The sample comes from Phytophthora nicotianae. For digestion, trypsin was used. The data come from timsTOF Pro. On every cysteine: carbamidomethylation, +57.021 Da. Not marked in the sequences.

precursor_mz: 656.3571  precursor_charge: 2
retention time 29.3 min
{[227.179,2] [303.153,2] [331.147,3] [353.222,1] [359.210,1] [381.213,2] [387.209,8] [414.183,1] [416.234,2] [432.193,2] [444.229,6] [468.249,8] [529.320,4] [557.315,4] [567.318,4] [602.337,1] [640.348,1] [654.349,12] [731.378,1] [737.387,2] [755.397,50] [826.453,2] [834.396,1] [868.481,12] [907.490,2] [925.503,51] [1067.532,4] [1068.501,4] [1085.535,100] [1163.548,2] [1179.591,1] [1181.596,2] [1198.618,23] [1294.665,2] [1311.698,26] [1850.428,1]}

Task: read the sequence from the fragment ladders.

Precursor: m/z 656.3571; charge: 2+; neutral mass: 1310.700 Da.

Here is the y series, read from the C-terminus and starting from water plus a proton (19.018):
y? 381.213: +362.195 = a gap that this step does not resolve
y? 468.249: +87.036 = S
y? 567.318: +99.069 = V
y? 654.349: +87.031 = S
y? 755.397: +101.048 = T
y? 868.481: +113.084 = L/I
y? 925.503: +57.022 = G
y? 1085.535: +160.032 = C(+57.02)
y? 1198.618: +113.083 = L/I
From the end of the y ladder to the whole peptide (MH+): 113.09 = L/I

Start at 1.007 (a proton) and follow the b series from the N-terminus:
b2 227.179: +226.172 = possibly L/I + L/I
b3 387.209: +160.030 = C(+57.02)
b4 444.229: +57.020 = G
b5 557.315: +113.086 = L/I

From these steps alone: LLCGLTSVS[gap 362.195]. Any L could be I.

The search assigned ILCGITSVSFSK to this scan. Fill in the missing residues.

- FSK: calculated 362.195, observed 362.195
Whole peptide: calculated 1310.690 Da, measured 1310.700.

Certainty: 99%
Ion assignments: 1085.535 -> y10; 925.503 -> y9; 755.397 -> y7; 1311.698 -> prec; 1198.618 -> y11; 868.481 -> y8; 654.349 -> y6; 468.249 -> y4; 387.209 -> b3; 444.229 -> b4; 1067.532 -> y10-H2O; 567.318 -> y5; 529.320 -> a5; 557.315 -> b5; 1068.501 -> y10-NH3; 331.147 -> internal-LCG; 416.234 -> a4; 826.453 -> b8-H2O; 907.490 -> y9-H2O; 1181.596 -> y11-NH3; 737.387 -> y7-H2O; 227.179 -> b2; 381.213 -> y3; 432.193 -> internal-CGIT; 640.348 -> b6-H2O; 359.210 -> a3